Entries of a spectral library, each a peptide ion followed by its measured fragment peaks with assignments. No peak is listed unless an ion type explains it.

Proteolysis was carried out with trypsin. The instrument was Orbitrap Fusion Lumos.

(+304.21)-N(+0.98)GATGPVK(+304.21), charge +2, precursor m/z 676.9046
305.214	21	intact tag
420.241	100	b1
451.319	59	y1
477.263	5	b2
520.305	4	a3
548.298	11	b3
647.438	23	y3
649.343	13	b4
667.899	8	prec-18^2+
704.464	28	y4
706.365	15	b5
803.420	4	b6
805.511	16	y5
874.493	11	a7
876.545	4	y6
902.488	24	b7
933.568	67	y7
Chance of being right: 0.99

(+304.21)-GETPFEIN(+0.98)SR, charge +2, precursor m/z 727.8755
262.151	100	y2
305.215	19	intact tag
490.263	12	y4
491.279	7	b2
592.328	17	b3
836.448	7	b5
863.426	13	y7
964.476	12	y8
965.484	15	b6
1193.606	23	b8
Chance of being right: 0.99

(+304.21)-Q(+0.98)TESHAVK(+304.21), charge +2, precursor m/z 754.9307
434.258	32	b1
451.321	68	y1
550.388	40	y2
621.427	72	y3
664.347	45	b3
751.380	53	b4
888.442	86	b5
959.476	100	b6
1058.542	74	b7
Chance of being right: 0.99

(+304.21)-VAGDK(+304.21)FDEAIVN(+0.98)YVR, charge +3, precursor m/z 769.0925
305.216	7	intact tag
376.285	7	a1
404.283	20	b1
437.249	100	y3
475.320	5	b2
552.275	25	y4
647.367	15	b4
651.345	10	y5
671.385	16	b7^2+
735.906	8	b8^2+
771.423	8	b9^2+
771.927	10	b9^2+ M+1
827.967	15	b10^2+
829.961	7	y11^2+
835.463	6	y7
935.015	14	b12^2+
951.499	7	y14^2+
964.507	14	y8
Chance of being right: 0.99

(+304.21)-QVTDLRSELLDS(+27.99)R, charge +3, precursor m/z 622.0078
175.119	6	y1
217.082	3	TD internal
244.141	12	RS internal
290.146	88	y2
305.215	4	intact tag
388.146	3	y3-17
405.171	4	y3
433.272	17	b1
509.307	6	b6^2+
518.254	3	y4
532.341	7	b2
558.803	100	y9^2+
617.343	10	b8^2+
631.339	4	y5
673.884	7	b9^2+
730.418	7	b10^2+
748.416	55	b4
787.940	33	b11^2+
847.414	14	y7
986.480	4	y8-17
1413.737	10	y12-18
1414.729	11	y12-17
Chance of being right: 0.90